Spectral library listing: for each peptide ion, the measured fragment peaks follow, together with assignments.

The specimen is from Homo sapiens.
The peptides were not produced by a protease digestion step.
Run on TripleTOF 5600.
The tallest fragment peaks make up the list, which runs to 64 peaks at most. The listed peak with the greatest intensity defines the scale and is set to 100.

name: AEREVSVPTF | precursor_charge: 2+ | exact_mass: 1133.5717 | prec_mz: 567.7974
|MZ|height|Annotation|
|:---|:---|:---|
|70.065|7|imm P|
|70.068|35||
|70.071|10||
|72.084|12||
|84.082|7||
|120.080|7|imm F|
|171.111|10||
|171.114|12||
|171.116|8||
|199.106|12||
|199.108|12||
|199.112|12||
|267.139|13|y2|
|331.164|7||
|331.168|7||
|331.172|8||
|346.169|8||
|346.176|13|y3-18|
|357.183|10|b3|
|364.182|26||
|364.190|39|y3|
|364.198|17||
|364.204|8||
|376.188|6||
|469.213|6|b4-17|
|486.236|11|b4|
|504.291|11||
|654.307|8||
|654.321|10|b6-18|
|672.306|17||
|672.322|9||
|672.329|9|b6|
|672.344|30||
|672.355|16||
|672.381|8||
|713.412|6||
|725.387|18||
|725.409|6||
|741.387|10||
|743.387|33||
|743.398|47||
|743.407|37|a7|
|743.417|63||
|743.432|24||
|743.446|10||
|771.364|10||
|771.375|20||
|771.394|100|b7|
|771.410|85||
|771.423|38||
|771.437|11||
|870.443|6||
|888.498|11||
|941.501|7|a9|
|951.510|16||
|969.483|7||
|969.499|6|b9|
|1113.627|16||
|1116.580|23||
|1116.602|7||
|1134.604|7||
|1169.592|7||
|1360.491|7||
|1937.057|9||
Probability: 99%

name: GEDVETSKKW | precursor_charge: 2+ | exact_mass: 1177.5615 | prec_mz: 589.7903
|MZ|height|Annotation|
|:---|:---|:---|
|129.101|35||
|159.077|31|a2|
|159.156|23||
|167.155|27||
|188.069|31||
|195.105|14||
|205.112|16||
|229.086|21||
|241.122|14||
|243.138|16||
|281.150|24||
|302.101|90|b3|
|317.187|15||
|333.194|15|y2|
|361.176|15||
|373.167|75||
|410.203|19||
|431.172|31||
|479.332|16||
|536.332|21||
|549.314|14||
|556.298|11||
|560.286|11||
|565.295|32||
|572.281|16||
|574.316|11||
|613.327|11||
|613.774|11||
|615.744|11||
|629.295|17||
|629.822|11||
|631.330|17||
|643.331|11||
|649.361|28|y5|
|652.353|11||
|666.905|15||
|686.587|11||
|709.822|11||
|712.878|11||
|714.414|16||
|733.109|11||
|735.261|11||
|742.397|11||
|749.306|12||
|755.415|18||
|760.402|23|y6-18|
|778.396|58|y6|
|827.355|12||
|831.479|12||
|859.475|12|y7-18|
|877.476|24|y7|
|885.543|12||
|887.472|18||
|910.382|12||
|915.465|20||
|936.410|18||
|974.475|19|b9|
|992.487|100|y8|
|1015.530|25||
|1160.551|40||
|1254.676|23||
|1260.764|23||
|1349.683|21||
|2086.136|16||
Probability: 99%